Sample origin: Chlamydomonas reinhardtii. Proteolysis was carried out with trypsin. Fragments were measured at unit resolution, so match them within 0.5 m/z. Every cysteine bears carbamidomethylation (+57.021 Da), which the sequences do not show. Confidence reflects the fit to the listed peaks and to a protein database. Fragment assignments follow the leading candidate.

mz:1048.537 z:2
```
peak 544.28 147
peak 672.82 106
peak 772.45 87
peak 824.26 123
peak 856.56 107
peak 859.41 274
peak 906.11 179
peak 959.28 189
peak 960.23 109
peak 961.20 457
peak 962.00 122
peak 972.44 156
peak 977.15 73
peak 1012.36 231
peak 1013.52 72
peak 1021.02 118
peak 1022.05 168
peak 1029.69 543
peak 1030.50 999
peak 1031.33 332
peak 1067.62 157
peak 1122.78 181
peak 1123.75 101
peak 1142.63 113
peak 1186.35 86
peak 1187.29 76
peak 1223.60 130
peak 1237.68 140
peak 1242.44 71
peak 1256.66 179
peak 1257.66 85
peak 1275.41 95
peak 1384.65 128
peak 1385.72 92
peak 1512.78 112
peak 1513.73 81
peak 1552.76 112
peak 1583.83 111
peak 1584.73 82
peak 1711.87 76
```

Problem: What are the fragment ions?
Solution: 544.28 y4, 772.45 y6, 859.41 y7, 972.44 y8, 1029.69 y9, 1142.63 y10, 1256.66 y11, 1384.65 y12, 1512.78 y13, 1583.83 y14, 1711.87 y15, 856.56 y15^2+, 906.11 y16^2+, 1067.62 b10, 1237.68 b12, 1552.76 b15, 1257.66 y11 isotope, 1385.72 y12 isotope, 1513.73 y13 isotope, 1584.73 y14 isotope

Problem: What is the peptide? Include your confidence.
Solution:
- DAVVQAQQNLGLSDISFYK (prob. 99%)

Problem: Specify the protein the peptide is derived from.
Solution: Peptidase M11 gametolysin domain-containing protein (CHLRE_06g278152v5, A0A2K3DP11), residues 385 to 403 (not unique: other genes encoding it, 1).

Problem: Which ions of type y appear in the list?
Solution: y4, y6, y7, y8, y9, y10, y11, y12, y13, y14, y15 and y16.

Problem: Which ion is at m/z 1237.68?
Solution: The annotation at m/z 1237.68 is b12, which stands for the first 12 residues (DAVVQAQQNLGL), charge 1+.

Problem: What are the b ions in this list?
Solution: b10, b12 and b15.